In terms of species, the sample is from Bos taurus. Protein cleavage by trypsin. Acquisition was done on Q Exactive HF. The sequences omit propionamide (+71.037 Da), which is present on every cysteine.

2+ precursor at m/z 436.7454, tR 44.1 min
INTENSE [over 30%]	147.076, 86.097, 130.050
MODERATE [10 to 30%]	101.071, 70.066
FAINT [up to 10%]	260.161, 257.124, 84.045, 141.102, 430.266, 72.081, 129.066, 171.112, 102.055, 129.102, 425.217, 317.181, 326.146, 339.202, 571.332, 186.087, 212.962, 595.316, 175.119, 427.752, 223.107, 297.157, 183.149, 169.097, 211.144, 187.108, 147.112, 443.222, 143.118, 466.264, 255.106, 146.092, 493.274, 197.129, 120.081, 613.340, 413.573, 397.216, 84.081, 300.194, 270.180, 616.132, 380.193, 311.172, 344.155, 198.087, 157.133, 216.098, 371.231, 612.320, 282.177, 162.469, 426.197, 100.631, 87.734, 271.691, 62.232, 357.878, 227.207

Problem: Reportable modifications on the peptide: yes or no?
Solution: No.

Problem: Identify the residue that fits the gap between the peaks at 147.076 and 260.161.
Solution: The residue mass of leucine or isoleucine (L/I) is 113.084, which matches the gap of 113.085.

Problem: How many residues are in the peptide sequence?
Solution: Peptide length = 9 residues.

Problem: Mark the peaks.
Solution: 147.076 [y1] | 260.161 [y2] | 317.181 [y3] | 430.266 [y4] | 129.066 [b2] | 257.124 [b3] | 344.155 [b4] | 443.222 [b5] | 130.050 [y1-NH3] | 326.146 [b4-H2O] | 425.217 [b5-H2O] | 426.197 [b5-NH3] | 595.316 [b7-H2O] | 101.071 [a2] | 143.118 [internal IG-CO] | 169.097 [internal SV-H2O] | 171.112 [internal IG] | 186.087 [internal GQ] | 187.108 [internal SV] | 198.087 [internal QS-H2O] | 216.098 [internal QS] | 270.180 [internal VIG] | 300.194 [internal SVI] | 72.081 [imm. V] | 84.045 [imm. Q-NH3] | 86.097 [imm. L/I]

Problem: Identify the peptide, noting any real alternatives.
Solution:
* AGQSVIGLQ, high, 99%

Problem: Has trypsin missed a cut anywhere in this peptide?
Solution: There are none.

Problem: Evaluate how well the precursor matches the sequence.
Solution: The theoretical value, m/z 436.7454, yields a relative error of -0.1 ppm.

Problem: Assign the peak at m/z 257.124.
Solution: The annotation at m/z 257.124 is b3, which stands for the first 3 residues (AGQ), charge 1+.